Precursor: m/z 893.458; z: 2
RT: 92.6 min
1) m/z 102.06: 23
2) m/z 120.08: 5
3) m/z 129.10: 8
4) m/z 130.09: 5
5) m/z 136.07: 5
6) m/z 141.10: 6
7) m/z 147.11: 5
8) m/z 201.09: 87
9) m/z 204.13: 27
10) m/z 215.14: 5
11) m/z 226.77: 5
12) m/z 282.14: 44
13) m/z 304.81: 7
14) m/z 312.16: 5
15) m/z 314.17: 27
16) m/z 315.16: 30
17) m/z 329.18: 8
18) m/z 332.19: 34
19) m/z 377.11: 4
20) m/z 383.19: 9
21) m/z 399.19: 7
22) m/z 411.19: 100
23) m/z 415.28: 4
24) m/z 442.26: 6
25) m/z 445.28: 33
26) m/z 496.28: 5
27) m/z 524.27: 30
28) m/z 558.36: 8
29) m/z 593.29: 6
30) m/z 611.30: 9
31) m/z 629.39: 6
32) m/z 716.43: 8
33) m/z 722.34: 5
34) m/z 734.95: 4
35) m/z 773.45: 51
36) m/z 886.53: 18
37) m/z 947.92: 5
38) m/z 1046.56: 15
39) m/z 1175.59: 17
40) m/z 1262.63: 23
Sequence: [-17.0265]-QVAELSEC[+57.0215]IGSALIQKG 99%
Mods: cyclisation to pyroglutamate on the N-terminus and carbamidomethylation on C8; Calculated monoisotopic mass: 1784.8979 Da; Taxon: Homo sapiens; Measured neutral mass: 1784.901 Da; Order not shown by the fragments: Q1-A3, K16-G17
Assignments: [(102.06, "E immonium"), (201.09, "internal AE"), (204.13, "y2"), (282.14, "b3"), (315.16, "y3-NH3"), (329.18, "internal IGSA"), (332.19, "y3"), (383.19, "a4"), (411.19, "b4"), (445.28, "y4"), (496.28, "a5"), (524.27, "b5"), (558.36, "y5"), (593.29, "b6-H2O"), (611.30, "b6"), (629.39, "y6"), (716.43, "y7"), (722.34, "b7-H2O"), (773.45, "y8"), (886.53, "y9"), (1046.56, "y10"), (1175.59, "y11"), (1262.63, "y12")]

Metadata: This sample is of Homo sapiens origin. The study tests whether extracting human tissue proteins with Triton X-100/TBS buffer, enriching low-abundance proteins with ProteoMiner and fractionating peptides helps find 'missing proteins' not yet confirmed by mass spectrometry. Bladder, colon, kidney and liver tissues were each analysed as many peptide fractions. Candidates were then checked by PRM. Conditions of this sample: material: liver tissue; method: LC-MS/MS, Q Exactive HF. Ion dissociation was performed by HCD.